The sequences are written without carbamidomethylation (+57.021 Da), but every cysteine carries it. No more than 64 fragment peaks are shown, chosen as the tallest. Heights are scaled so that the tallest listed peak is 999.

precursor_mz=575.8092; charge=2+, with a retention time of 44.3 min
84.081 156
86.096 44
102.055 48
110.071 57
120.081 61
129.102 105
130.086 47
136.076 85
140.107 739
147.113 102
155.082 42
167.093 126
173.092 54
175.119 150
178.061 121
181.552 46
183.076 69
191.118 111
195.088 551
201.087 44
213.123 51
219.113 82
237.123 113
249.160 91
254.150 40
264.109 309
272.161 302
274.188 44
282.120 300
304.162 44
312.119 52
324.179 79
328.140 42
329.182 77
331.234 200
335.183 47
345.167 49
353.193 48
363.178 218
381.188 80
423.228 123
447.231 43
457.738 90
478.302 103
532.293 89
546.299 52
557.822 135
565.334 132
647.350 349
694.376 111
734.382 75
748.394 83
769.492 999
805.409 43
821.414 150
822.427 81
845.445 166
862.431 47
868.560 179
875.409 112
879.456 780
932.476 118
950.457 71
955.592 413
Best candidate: SK[+56.0262]GQESFK[+56.0262]K (prob. 90%)
Modifications: propionylation on K2 and propionylation on K8
Calculated monoisotopic mass: 1149.6030 Da
Source protein: Nucleophosmin (NPM1, P06748)
Residues: 222-230
Protein's organism: Homo sapiens
Measured neutral mass: 1149.604 Da
Residues the ladder does not order: none
Explained peaks: Imm-K-NH3 = 84.081; Imm-E = 102.055; Imm-F = 120.081; y1-H2O = 129.102; y1-NH3 = 130.086; y1 = 147.113; b2-H2O = 254.150; b2 = 272.161; b3 = 329.182; y2 = 331.234; y3 = 478.302; y8++ = 532.293; y4 = 565.334; y5 = 694.376; y6-NH3 = 805.409; y7-NH3 = 862.431; y7 = 879.456

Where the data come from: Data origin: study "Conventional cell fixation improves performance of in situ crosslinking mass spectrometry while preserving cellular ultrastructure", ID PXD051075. Organisms in this study: Escherichia coli and Homo sapiens. Sample conditions: strain: A549; material: cells; treatment: 4% formaldehyde fixation; dose: 1 mM labeling reagent; time: 30 min labeling; medium: Ham's F-12K with 10% FBS. Enzyme: trypsin. For these measurements the instrument was Orbitrap Eclipse and fragmentation was done by HCD.